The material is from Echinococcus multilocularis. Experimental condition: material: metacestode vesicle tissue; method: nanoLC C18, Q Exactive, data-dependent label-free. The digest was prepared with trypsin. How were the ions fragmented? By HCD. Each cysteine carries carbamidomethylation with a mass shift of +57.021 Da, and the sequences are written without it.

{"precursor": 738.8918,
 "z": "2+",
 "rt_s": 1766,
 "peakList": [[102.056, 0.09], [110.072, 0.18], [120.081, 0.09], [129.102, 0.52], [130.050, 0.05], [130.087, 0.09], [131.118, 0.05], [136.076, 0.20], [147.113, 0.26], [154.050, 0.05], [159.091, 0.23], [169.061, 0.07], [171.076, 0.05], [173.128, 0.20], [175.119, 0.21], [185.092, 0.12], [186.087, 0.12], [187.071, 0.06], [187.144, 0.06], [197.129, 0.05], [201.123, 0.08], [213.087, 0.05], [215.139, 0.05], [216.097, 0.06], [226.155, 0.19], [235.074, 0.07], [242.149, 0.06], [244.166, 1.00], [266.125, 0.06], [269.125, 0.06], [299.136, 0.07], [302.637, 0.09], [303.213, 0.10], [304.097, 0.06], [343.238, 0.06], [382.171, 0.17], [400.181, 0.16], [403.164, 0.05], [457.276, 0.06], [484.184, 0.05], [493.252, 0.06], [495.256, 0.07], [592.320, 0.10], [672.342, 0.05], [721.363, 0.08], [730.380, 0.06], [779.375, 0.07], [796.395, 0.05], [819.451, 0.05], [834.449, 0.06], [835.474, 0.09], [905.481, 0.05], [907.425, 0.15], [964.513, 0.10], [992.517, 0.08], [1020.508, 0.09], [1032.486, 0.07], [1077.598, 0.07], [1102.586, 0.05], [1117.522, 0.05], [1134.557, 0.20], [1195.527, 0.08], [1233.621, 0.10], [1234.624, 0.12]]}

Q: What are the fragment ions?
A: y1 147.113, y2 244.166, y3 343.238, y4 457.276, y7 835.474, y8 964.513, y9 1077.598, b2 185.092, b3 299.136, b4 400.181, b7 779.375, b8 907.425, b9 1020.508, b10 1134.557, b11 1233.621, y1-H2O 129.102, y1-NH3 130.087, y2-H2O 226.155, b4-H2O 382.171, b5-H2O 495.256, b10-NH3 1117.522, a9 992.517, precursor-NH3++ 730.380, int(AN) 186.087, int(TL-CO) 187.144, int(VP) 197.129, int(TL) 215.139, int(NT) 216.097, int(QI) 242.149, int(HQ) 266.125, int(HQIN) 493.252, imm E 102.056, imm H 110.072, b11 M+1 1234.624

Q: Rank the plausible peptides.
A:
* [Acetyl]-AANTLEHQINVPK, probability 99%